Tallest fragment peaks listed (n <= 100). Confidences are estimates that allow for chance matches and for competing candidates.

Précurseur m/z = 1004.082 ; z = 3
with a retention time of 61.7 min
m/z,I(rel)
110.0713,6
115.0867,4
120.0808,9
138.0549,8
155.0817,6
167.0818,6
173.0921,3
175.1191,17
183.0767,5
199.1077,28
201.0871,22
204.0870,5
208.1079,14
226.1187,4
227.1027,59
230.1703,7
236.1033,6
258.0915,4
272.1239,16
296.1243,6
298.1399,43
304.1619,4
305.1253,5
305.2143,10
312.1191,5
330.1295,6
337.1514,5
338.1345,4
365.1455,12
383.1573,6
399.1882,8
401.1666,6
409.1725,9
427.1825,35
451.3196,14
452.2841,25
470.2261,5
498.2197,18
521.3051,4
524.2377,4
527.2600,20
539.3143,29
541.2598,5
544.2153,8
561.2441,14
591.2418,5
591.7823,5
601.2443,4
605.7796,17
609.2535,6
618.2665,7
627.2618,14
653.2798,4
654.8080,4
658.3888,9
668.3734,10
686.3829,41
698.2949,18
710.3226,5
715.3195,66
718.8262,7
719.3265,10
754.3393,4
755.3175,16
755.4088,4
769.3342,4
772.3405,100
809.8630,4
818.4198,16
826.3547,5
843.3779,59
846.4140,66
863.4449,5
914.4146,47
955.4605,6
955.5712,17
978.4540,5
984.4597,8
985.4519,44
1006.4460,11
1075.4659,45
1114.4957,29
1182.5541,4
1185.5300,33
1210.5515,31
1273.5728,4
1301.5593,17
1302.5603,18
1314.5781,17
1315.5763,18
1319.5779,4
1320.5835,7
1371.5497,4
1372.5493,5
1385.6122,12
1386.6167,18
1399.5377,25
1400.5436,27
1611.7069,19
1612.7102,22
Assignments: y1 175.12, y2 304.16, y4 561.24, y5 618.27, y6 715.32, y7 772.34, y8 843.38, y9 914.41, y10 985.45, y11 1114.50, y12 1185.53, y13 1314.58, y14 1385.61, y16 1611.71, b1 452.28, b2 539.31, b3 686.38, b4 846.41, b5 1006.45, b8 1399.54, y4-17 544.22, y4-18^2+ 272.12, y5-17 601.24, y6-17 698.29, y7-17 755.32, y8-17 826.35, b2-18 521.31, b3-18 668.37, b6-98 1075.47, b8-98 1301.56, a3 658.39, a4 818.42, a5 978.45, a8 1371.55, internal GP 155.08, internal EA-28 173.09, internal EA-18 183.08, internal PE-28 199.11, internal EA 201.09, internal AGP 226.12, internal PE 227.10, internal PC(cam) 258.09, internal PEA 298.14, internal EAE-18 312.12, internal EAE 330.13, internal EAEA 401.17, internal EPEA 427.18, internal PEAEA 498.22, internal PEPEA 524.24, internal PEAEAE 627.26, internal PEPEAE 653.28, imm(F) 120.08, intact tag 305.21, b8-98 isotope 1302.56, y13 isotope 1315.58, a8 isotope 1372.55, y14 isotope 1386.62, b8 isotope 1400.54, y16 isotope 1612.71
Possible identities:
* (tmtpro)-FSFC(cam)C(cam)S(ph)PEPEAEAEAAAGPGPC(cam)ER - 99%
Elemental formula: C117[13C]7H186N31[15N]2O46PS3
Monoisotopic mass: 3009.2305 Da
Bond coverage: 19 of 23
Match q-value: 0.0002
Species: Homo sapiens
Precursor neutral mass: 3009.224 Da

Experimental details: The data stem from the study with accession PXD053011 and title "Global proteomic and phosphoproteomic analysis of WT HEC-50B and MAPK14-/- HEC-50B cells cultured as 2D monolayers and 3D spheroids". Species of origin: Homo sapiens. Conditions of this sample: strain: HEC-50B; material: cells; time: 12 days culture; extract: phosphopeptides (Fe-NTA enrichment); mixed conditions: wild type and MAPK14 knockout, 2D monolayer and 3D spheroid; fraction: 1. The proteins had been digested by trypsin. Spectra were acquired by HCD fragmentation; the instrument was Orbitrap Exploris 480.